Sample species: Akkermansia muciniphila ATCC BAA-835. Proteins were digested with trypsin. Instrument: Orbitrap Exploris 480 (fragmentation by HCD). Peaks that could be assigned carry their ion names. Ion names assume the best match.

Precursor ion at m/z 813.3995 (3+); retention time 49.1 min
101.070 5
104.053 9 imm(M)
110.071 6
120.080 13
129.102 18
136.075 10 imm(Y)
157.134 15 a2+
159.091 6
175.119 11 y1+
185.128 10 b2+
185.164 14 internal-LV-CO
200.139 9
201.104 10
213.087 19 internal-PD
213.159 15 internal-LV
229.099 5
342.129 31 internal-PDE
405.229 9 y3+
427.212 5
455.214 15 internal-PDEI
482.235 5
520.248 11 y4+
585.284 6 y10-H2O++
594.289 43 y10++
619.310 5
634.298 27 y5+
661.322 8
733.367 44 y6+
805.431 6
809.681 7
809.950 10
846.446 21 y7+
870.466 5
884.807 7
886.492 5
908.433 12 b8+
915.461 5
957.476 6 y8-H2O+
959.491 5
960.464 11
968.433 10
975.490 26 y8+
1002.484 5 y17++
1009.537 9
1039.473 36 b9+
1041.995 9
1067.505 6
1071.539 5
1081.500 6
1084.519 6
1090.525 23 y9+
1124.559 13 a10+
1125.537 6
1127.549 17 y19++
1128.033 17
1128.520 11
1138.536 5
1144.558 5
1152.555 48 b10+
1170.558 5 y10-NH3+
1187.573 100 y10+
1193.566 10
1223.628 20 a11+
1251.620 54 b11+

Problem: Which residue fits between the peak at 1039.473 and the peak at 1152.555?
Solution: The difference is 113.082, which corresponds to leucine or isoleucine (L/I), residue mass 113.084.

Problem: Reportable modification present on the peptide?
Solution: No modifications to list.

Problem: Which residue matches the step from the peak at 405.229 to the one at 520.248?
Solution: The match is aspartate (D): gap 115.019, residue mass 115.027.

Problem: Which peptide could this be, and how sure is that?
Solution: ALSYMDRAMLVPDEIVNDMVR
Certainty: 0.99
Alternatives: none

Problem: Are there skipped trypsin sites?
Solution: Missed sites: 1, after R7.